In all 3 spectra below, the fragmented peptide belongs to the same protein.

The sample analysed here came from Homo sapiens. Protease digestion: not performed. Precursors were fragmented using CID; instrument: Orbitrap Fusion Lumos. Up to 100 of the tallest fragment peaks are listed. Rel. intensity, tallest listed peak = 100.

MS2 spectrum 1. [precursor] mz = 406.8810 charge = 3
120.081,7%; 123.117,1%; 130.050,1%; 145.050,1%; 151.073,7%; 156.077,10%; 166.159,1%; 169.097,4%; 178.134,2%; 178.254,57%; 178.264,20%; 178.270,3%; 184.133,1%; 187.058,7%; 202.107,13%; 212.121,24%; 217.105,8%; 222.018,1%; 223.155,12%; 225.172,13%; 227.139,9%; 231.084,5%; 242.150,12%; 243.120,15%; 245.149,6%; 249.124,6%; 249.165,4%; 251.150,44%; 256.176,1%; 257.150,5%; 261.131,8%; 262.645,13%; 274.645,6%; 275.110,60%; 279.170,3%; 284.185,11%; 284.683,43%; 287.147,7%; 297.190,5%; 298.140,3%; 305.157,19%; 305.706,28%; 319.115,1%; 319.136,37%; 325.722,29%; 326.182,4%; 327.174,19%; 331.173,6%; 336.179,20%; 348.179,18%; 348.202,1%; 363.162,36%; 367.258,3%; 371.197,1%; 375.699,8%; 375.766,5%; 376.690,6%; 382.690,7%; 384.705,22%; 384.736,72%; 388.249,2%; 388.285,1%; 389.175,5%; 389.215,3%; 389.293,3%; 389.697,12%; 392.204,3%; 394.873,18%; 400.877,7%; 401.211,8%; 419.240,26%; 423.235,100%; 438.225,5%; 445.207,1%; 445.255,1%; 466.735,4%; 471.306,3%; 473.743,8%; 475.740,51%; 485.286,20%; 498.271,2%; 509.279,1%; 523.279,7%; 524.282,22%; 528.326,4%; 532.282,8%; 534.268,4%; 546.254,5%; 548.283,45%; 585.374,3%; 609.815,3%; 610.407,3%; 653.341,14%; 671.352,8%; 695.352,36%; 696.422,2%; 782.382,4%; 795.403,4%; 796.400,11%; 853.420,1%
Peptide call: HLPAEFTPAVH 99%
Assigned peaks:
* 423.24 = y4+
* 475.74 = y9-H2O++
* 548.28 = b5+
* 251.15 = b2+
* 695.35 = b6+
* 419.24 = b4+
* 212.12 = y4++
* 524.28 = y5+
* 336.18 = y6++
* 327.17 = y6-H2O++
* 348.18 = b6++
* 653.34 = y6-H2O+
* 262.65 = y5++
* 223.16 = a2+
* 389.70 = b7-H2O++
* 796.40 = b7+
* 156.08 = y1+
* 473.74 = b9-H2O++
* 671.35 = y6+
* 401.21 = p-H2O+++ isotope
* 532.28 = b10++
* 523.28 = b10-H2O++
* 400.88 = p-H2O+++
* 120.08 = imm. F
* 249.12 = int. FT
* 274.65 = b5++
* 546.25 = int. PAEFT
* 438.23 = b8-H2O++
* 169.10 = int. PA
* 326.18 = y3+
* 782.38 = y7-H2O+
* 298.14 = int. PAE
* 609.82 = p++
* 348.20 = b3+
* 445.21 = int. PAEF
* 853.42 = y8-H2O+

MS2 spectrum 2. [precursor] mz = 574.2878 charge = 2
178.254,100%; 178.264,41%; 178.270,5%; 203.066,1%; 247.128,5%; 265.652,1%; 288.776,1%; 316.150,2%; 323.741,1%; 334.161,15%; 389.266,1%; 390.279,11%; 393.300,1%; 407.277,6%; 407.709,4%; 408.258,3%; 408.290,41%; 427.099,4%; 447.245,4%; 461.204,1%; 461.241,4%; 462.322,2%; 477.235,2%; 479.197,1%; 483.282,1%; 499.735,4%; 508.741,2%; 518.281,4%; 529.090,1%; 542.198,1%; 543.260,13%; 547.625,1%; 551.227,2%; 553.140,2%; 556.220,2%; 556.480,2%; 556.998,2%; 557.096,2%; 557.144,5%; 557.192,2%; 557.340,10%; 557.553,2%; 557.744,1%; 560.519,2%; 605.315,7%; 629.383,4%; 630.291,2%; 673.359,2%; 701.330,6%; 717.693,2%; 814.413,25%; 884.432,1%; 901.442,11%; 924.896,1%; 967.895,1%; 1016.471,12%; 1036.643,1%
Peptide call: M[Oxidation]PNALSALSDL 99%
Assigned peaks:
* 814.41 = b8+
* 334.16 = y3+
* 543.26 = b5+
* 1016.47 = b10+
* 901.44 = b9+
* 605.32 = y6+
* 701.33 = b7+
* 247.13 = y2+
* 447.25 = y4+
* 518.28 = y5+
* 630.29 = b6+
* 316.15 = y3-H2O+

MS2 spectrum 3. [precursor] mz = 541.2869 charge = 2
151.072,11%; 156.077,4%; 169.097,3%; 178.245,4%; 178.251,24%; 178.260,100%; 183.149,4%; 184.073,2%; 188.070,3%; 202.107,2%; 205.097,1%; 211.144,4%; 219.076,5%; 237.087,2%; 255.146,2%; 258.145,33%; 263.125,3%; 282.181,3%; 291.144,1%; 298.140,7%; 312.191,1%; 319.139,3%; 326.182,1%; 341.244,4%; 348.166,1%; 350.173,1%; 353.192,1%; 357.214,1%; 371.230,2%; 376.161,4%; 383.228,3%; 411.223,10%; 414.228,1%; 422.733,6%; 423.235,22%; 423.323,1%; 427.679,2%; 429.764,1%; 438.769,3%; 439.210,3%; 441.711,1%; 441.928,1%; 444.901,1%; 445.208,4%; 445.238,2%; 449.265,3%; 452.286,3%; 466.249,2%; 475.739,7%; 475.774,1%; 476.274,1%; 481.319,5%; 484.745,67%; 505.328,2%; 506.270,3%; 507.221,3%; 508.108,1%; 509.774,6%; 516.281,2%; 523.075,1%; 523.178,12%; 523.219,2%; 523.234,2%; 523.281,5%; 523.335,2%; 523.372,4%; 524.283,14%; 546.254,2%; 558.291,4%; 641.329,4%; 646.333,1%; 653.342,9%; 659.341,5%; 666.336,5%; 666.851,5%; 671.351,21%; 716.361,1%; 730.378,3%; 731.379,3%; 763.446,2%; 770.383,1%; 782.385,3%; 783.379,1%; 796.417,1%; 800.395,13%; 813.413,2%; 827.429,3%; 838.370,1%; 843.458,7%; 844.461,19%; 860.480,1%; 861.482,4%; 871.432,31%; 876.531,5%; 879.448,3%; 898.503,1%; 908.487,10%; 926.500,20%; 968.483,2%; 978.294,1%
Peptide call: LPAEFTPAVH 99%
Assigned peaks:
* 484.75 = y9++
* 871.43 = y8+
* 423.24 = y4+
* 671.35 = y6+
* 926.50 = b9+
* 524.28 = y5+
* 800.40 = y7+
* 411.22 = b4+
* 908.49 = b9-H2O+
* 653.34 = y6-H2O+
* 475.74 = y9-H2O++
* 298.14 = int. PAE
* 659.34 = b6+
* 558.29 = b5+
* 445.21 = int. PAEF
* 183.15 = a2+
* 156.08 = y1+
* 641.33 = b6-H2O+
* 211.14 = b2+
* 506.27 = y5-H2O+
* 782.39 = y7-H2O+
* 169.10 = int. PA
* 827.43 = b8+
* 282.18 = b3+
* 383.23 = a4+
* 255.15 = y2+
* 546.25 = int. PAEFT
* 968.48 = y9+
* 898.50 = a9+
* 326.18 = y3+

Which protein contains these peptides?
Hemoglobin subunit alpha (HBA1, P69905).

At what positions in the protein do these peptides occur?
MPNALSALSDL (77-87), HLPAEFTPAVH (113-123), LPAEFTPAVH (114-123).

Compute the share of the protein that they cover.
22 of 142 residues, which is 15%.